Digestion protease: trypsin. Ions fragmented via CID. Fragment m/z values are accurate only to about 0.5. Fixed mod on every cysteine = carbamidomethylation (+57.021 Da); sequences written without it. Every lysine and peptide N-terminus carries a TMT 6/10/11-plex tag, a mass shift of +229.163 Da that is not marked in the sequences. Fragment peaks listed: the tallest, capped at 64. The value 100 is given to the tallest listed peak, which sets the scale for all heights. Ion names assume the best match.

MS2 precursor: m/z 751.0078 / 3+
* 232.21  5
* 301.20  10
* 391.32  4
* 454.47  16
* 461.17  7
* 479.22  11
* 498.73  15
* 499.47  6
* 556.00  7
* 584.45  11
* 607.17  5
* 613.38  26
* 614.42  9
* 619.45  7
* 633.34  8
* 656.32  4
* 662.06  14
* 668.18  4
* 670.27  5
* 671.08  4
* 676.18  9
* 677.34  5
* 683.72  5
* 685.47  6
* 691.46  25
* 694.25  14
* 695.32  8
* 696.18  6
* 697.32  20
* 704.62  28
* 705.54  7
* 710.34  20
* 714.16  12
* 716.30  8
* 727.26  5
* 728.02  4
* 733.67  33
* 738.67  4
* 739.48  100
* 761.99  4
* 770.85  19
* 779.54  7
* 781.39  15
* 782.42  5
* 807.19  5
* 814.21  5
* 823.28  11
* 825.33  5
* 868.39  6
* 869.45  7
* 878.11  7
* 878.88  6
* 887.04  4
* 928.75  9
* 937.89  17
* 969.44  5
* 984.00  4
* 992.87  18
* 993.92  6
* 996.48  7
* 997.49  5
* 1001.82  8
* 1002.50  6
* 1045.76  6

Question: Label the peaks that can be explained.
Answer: 479.22 -> y5, 607.17 -> y6, 694.25 -> y7, 825.33 -> y8, 969.44 -> y10, 301.20 -> b1, 613.38 -> b4, 710.34 -> b5, 781.39 -> b6, 868.39 -> b7, 996.48 -> b9, 498.73 -> b9²⁺, 584.45 -> b11²⁺, 670.27 -> b13²⁺, 714.16 -> b14²⁺, 823.28 -> b16²⁺, 887.04 -> b17²⁺, 937.89 -> b18²⁺, 461.17 -> y5-H2O, 676.18 -> y7-H2O, 770.85 -> b15-H2O²⁺ or b15-NH3²⁺, 614.42 -> b4+i, 695.32 -> y7+i, 782.42 -> b6+i

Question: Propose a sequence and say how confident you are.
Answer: APNTPASGANGDGSMSQTQSGS 99%